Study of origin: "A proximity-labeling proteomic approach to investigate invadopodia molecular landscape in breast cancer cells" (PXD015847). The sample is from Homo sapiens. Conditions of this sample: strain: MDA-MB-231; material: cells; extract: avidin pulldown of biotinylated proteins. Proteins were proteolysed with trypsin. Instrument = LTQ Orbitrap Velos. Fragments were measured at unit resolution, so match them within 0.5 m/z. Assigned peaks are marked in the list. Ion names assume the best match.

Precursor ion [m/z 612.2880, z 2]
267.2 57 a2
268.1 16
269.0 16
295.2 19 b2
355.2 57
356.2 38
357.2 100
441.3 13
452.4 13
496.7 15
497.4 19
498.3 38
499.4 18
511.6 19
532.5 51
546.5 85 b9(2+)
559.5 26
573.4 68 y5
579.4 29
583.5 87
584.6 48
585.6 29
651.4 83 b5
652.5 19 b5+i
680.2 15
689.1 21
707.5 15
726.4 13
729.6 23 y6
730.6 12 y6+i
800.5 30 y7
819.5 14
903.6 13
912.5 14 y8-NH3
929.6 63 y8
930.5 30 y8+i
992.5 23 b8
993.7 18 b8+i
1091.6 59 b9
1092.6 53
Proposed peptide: FFEARPEDVN
Est. probability: 0.99
Calculated mass: 1222.5619 Da
Matched intensity: 44%
Backbone bonds with an ion: 6 of 9
Taxon: Homo sapiens